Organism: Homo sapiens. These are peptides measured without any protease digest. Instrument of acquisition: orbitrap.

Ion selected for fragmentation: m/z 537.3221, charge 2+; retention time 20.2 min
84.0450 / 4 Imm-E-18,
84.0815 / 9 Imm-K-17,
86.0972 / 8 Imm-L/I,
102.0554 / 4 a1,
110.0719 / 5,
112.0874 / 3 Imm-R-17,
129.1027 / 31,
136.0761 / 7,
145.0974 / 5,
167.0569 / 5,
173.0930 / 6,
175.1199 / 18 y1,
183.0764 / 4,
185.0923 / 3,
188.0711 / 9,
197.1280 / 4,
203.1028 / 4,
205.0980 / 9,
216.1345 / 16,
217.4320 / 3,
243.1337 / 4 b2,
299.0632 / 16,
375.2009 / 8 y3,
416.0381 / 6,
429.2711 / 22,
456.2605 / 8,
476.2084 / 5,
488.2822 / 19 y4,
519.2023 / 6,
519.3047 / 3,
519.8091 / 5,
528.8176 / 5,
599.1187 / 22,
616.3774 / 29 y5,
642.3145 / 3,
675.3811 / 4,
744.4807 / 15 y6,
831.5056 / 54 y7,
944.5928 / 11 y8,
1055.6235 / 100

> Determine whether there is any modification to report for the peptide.
None to report.

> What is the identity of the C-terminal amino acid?
Arginine, symbol R.

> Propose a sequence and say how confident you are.
ELSKKIAER
Confidence: high
Other possibilities: none close

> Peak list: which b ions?
b2.

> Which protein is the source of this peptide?
Phosphoribosyl pyrophosphate synthase-associated protein 2 (PRPSAP2, O60256), residues 33 to 41.